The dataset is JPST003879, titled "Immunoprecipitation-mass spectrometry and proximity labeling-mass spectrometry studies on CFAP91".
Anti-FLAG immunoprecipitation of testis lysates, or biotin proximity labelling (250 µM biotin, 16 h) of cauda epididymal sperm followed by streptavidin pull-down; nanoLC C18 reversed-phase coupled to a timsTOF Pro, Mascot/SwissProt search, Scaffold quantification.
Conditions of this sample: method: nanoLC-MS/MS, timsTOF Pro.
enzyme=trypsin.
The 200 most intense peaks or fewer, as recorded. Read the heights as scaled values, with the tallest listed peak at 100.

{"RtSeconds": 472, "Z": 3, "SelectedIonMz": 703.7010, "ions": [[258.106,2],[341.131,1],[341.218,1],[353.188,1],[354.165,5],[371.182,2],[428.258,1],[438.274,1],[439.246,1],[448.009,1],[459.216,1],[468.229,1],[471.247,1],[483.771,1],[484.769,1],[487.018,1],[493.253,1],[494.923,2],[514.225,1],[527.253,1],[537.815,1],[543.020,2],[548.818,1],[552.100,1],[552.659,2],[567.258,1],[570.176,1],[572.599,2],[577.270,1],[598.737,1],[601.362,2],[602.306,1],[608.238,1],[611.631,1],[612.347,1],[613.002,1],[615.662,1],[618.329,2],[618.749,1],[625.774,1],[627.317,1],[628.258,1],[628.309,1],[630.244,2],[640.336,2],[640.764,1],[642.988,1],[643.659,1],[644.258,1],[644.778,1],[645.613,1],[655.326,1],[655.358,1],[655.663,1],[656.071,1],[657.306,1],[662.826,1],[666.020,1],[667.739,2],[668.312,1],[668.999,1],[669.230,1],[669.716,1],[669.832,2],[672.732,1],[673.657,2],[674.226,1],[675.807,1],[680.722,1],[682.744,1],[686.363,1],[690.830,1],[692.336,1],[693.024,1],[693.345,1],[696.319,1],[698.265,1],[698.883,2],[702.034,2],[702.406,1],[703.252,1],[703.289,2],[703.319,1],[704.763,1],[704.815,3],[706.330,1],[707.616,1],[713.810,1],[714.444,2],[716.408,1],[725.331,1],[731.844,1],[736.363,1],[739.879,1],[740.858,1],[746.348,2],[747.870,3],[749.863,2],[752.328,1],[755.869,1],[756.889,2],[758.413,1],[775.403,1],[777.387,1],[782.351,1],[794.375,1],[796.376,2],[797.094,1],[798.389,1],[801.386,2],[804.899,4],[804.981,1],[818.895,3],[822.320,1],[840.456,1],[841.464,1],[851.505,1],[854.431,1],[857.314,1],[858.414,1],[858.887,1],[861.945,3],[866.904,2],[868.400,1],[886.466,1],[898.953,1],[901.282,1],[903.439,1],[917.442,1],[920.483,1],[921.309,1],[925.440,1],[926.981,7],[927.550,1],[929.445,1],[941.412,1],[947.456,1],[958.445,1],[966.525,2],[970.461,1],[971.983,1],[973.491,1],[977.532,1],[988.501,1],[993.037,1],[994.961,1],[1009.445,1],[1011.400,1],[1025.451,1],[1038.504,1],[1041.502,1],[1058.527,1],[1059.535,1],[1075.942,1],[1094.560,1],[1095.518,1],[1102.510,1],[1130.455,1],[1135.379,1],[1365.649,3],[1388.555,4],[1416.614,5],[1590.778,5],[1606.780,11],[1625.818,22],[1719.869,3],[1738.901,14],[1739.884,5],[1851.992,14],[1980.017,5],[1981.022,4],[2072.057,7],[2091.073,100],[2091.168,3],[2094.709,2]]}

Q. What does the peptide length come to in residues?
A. 18 residues long.

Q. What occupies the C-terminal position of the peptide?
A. K, lysine.

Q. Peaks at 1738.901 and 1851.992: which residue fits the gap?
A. Delta = 113.091; match: leucine or isoleucine (L/I) (residue mass 113.084).

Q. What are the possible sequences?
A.
1. QELINDSTNKDHLNQVIK (confident)

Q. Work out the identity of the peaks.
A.
| m/z | ion |
|---|---|
| 258.106 | b2 |
| 341.218 | internal-LIN |
| 354.165 | b3-NH3 |
| 459.216 | internal-TNKD |
| 483.771 | y8++ |
| 601.362 | y5 |
| 655.358 | y11++ |
| 696.319 | b6-NH3 |
| 698.883 | y12++ |
| 714.444 | y6 |
| 746.348 | b13-NH3++ |
| 747.870 | y13-NH3++ |
| 782.351 | b7-H2O |
| 804.899 | y14-NH3++ |
| 851.505 | y7 |
| 866.904 | b15-H2O++ |
| 925.440 | b16++ |
| 966.525 | y8 |
| 973.491 | b17-NH3++ |
| 1625.818 | y14 |
| 1738.901 | y15 |
| 1851.992 | y16 |